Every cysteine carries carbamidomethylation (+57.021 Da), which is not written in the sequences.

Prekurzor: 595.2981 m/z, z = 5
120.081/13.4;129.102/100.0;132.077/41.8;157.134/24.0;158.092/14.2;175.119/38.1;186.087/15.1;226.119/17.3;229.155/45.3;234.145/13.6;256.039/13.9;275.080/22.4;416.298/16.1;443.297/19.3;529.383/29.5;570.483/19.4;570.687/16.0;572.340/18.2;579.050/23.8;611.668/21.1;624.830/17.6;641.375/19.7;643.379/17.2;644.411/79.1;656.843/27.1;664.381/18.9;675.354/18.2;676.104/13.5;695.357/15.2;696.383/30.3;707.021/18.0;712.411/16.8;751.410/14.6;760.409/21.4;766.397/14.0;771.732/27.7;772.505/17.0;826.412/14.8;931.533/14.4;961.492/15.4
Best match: NCGQTVHDEVANKQTM(ox)EELKDLLKR
Reliability: 99%
Modifications: oxidation on M16
Error: +1.7 ppm
Cleavages seen: 12 of 24
Observed mass: 2971.454 Da
Order not fixed by the main ion series: N1-C2, G3-V6, H7-V10, A11-K13, T15-M16, L23-K24
Peak labels: {"y1": 175.119, "y3": 416.298, "y4": 529.383, "y5": 644.411, "y6": 772.505, "y7++": 443.297, "y9++": 572.340, "y11++": 696.383, "y12++": 760.409, "y15+++": 611.668, "y19+++": 771.732, "b2": 275.080, "y1-NH3": 158.092, "y11-CH4SO++": 664.381, "y12-H2O++": 751.410}

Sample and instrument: The sample comes from Homo sapiens. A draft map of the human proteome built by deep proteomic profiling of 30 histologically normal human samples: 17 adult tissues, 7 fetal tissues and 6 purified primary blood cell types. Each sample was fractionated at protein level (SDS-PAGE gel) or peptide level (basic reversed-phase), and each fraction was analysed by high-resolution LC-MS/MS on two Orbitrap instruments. Sample details: clinical group: histologically normal; time: fetal; material: ovary; extract: basic reversed-phase peptide fractionation; method: basic reversed-phase fractionation, LTQ Orbitrap Elite; fraction: 24. Proteins were digested with trypsin. Fragmentation was carried out by HCD.